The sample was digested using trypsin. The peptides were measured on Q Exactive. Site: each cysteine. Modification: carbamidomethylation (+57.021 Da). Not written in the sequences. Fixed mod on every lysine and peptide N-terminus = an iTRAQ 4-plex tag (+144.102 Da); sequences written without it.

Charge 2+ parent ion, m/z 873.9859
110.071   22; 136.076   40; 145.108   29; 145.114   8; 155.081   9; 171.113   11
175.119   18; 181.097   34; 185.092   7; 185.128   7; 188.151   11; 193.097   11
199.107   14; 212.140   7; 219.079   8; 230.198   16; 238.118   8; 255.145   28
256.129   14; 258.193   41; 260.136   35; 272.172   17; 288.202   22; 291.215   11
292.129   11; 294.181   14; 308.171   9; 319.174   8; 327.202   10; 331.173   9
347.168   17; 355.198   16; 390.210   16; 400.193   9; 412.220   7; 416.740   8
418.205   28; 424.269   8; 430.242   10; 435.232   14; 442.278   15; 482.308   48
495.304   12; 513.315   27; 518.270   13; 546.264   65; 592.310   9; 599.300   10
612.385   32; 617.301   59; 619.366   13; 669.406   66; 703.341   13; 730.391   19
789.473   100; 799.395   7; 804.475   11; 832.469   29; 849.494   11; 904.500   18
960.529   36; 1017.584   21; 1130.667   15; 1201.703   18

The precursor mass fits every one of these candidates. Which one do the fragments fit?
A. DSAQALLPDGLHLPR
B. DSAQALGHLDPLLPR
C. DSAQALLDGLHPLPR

Which one? C, DSAQALLDGLHPLPR. Number of matched b and y ions: 12 for A, 11 for B and 15 for C.

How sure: 0.99
Annotation: y1 175.119; y2 272.172; y4 482.308; y5 619.366; y7 789.473; y8 904.500; y9 1017.584; y10 1130.667; y11 1201.703; b1 260.136; b2 347.168; b3 418.205; b4 546.264; b5 617.301; b6 730.391; y2-NH3 255.145; b3-H2O 400.193; a2 319.174; a3 390.210; a4 518.270; internal GL 171.113; internal AL 185.128; internal GLH 308.171; imm H 110.071; whole tag 145.108